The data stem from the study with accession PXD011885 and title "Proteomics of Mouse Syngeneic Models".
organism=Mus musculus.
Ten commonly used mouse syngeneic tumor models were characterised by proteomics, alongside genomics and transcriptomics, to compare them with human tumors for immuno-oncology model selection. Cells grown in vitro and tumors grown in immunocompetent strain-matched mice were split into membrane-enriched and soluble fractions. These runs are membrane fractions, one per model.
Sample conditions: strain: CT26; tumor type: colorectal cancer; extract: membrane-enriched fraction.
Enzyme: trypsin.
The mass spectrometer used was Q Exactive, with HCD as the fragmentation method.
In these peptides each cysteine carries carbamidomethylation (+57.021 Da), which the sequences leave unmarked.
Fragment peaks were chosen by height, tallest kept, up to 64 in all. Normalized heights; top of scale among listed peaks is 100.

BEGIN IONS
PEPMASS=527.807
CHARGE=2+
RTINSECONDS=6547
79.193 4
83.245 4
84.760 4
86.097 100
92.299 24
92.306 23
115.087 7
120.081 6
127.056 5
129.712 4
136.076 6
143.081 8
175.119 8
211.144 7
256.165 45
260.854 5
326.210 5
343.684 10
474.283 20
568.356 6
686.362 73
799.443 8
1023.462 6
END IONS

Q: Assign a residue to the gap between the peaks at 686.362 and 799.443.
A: Observed difference: 113.081. Matching residue: leucine or isoleucine (L/I). Residue mass: 113.084.

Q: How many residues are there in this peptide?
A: Number of residues: 9.

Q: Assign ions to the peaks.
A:
ion	m/z
y1	175.119
y3	474.283
y5	686.362
y5++	343.684
y6	799.443
b2	143.081
b3	256.165
a2	115.087
int. LP	211.144
imm(L/I)	86.097

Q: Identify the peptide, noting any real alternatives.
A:
1. AALLPDWLR | almost certain

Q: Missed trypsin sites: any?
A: None present.

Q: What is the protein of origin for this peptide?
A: Transient receptor potential cation channel subfamily M member 7 (Trpm7, Q923J1), residues 1513 to 1521.

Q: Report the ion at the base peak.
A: Identity of m/z 86.097: imm(L/I) - the immonium ion of leucine or isoleucine.

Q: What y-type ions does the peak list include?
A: y1, y3, y5 and y6.